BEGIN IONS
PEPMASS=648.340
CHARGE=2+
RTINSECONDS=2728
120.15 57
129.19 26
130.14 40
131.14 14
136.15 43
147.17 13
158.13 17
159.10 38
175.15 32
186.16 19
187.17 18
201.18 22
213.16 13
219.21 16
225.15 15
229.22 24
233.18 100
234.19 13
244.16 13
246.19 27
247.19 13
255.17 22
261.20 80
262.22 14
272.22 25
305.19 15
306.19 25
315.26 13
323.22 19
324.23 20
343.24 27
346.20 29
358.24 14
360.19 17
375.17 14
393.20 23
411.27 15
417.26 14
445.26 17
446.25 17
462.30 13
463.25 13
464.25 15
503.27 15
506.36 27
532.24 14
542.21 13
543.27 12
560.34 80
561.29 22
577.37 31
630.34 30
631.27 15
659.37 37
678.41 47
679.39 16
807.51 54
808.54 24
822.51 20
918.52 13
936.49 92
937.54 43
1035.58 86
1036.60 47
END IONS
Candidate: LFVEETAYAPR, near certain
Calculated monoisotopic mass: 1294.6558 Da
From protein: Paraflagellar rod component (25N14.185, Q586J7)
Protein's organism: Trypanosoma brucei
Neutral mass: 1294.665 Da
Fragment ions:
120.15	imm(F)
136.15	imm(Y)
158.13	y1-17
175.15	y1
233.18	a2
255.17	y2-17
261.20	b2
272.22	y2
343.24	y3
360.19	b3
506.36	y4
560.34	y5-17
561.29	y5-17 13C
577.37	y5
678.41	y6
679.39	y6 13C
807.51	y7
808.54	y7 13C
918.52	y8-18
936.49	y8
937.54	y8 13C
1035.58	y9
1036.60	y9 13C

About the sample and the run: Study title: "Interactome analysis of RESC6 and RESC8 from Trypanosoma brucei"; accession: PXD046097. Sample source (organism): Trypanosoma brucei. Experimental condition: strain: procyclic form 29-13; material: mitochondrial extract; extract: streptavidin pulldown of biotinylated proteins; genotype: RESC8-TurboID, RESC14 RNAi. Proteolysis was carried out with trypsin. Spectra were acquired by HCD fragmentation; the instrument was Orbitrap Fusion Lumos. MS2 resolution: low (0.5 m/z tolerance).